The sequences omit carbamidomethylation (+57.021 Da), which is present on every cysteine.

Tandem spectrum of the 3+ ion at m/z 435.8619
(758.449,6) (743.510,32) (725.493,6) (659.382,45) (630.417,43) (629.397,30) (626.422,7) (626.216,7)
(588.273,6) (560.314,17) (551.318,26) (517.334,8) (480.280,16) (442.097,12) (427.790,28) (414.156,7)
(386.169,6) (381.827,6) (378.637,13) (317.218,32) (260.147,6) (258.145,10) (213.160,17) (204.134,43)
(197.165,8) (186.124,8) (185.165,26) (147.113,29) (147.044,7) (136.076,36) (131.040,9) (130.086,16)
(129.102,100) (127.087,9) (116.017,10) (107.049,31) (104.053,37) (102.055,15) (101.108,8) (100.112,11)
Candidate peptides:
* MKEIAEAYLGK with an iron(III) ion in place of three protons (+52.911 Da); the site is not settled 0.90
Protein match: Heat shock cognate 71 kDa protein (HSPA8, P11142); Species: Homo sapiens
Ion assignments: 147.113 (y1); 204.134 (y2); 317.218 (y3); 480.280 (y4); 551.318 (y5); 442.097 (b3); 626.216 (b5); 129.102 (y1-H2O); 130.086 (y1-NH3); 186.124 (y2-H2O); 101.108 (imm. K); 102.055 (imm. E); 104.053 (imm. M); 136.076 (imm. Y)

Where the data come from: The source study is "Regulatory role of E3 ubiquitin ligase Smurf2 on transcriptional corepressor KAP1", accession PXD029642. The sample was prepared from Homo sapiens. Sample details: strain: HEK293T; material: cells; genotype: FLAG-KAP1 overexpression. Peptides were generated by digestion with trypsin. How were the spectra acquired? On Q Exactive, using HCD.